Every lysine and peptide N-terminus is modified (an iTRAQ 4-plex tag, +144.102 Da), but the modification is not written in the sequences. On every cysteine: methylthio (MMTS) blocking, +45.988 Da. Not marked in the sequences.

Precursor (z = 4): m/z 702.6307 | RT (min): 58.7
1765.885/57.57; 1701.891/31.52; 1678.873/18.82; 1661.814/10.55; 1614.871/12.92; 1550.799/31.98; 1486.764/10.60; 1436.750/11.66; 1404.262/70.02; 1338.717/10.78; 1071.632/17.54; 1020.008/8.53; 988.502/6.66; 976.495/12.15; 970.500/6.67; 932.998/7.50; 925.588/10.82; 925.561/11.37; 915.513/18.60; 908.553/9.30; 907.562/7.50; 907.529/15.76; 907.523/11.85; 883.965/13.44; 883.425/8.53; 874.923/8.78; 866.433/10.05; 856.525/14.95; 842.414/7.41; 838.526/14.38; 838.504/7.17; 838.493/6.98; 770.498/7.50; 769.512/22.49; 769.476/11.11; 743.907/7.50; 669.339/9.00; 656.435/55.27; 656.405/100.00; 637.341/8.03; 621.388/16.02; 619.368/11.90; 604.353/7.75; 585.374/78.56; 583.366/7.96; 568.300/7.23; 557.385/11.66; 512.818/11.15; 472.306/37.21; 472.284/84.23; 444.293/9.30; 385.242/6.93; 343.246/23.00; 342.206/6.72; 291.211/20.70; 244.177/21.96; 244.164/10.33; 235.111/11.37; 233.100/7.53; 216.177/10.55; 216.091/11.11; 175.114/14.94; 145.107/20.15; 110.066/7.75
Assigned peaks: 244.177 is b1 | 343.246 is b2 | 385.242 is internal LALS | 444.293 is a3 | 472.284 is b3 | 585.374 is b4 | 604.353 is y5-NH3 | 621.388 is y5 | 637.341 is y11-CH4SO^2+ | 656.405 is b5 | 669.339 is y11^2+ | 838.526 is b7-H2O | 856.525 is b7 | 874.923 is y15-NH3^2+ | 883.425 is y15^2+ | 915.513 is y8-CH4SO | 925.561 is b8-H2O | 976.495 is y17^2+ | 1020.008 is y18^2+ | 1436.750 is y12 | 1550.799 is y13 | 1661.814 is y14-NH3 | 1678.873 is y14 | 1765.885 is y15
Peptide: VVELALSSVSQNVSDRPNM[+15.9949]PHIVR
Estimated probability: 99%
Chemical formula: C117[13C]3H203N36[15N]O38S | Theoretical neutral mass: 2806.4881 Da | Precursor error: +2.0 ppm | Observed mass: 2806.494 Da

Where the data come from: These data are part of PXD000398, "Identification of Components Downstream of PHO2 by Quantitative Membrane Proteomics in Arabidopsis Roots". The sample is from Arabidopsis thaliana. Sample details: material: root; fraction: SCX fraction 48. The protease here was trypsin. Data acquired on TripleTOF 5600.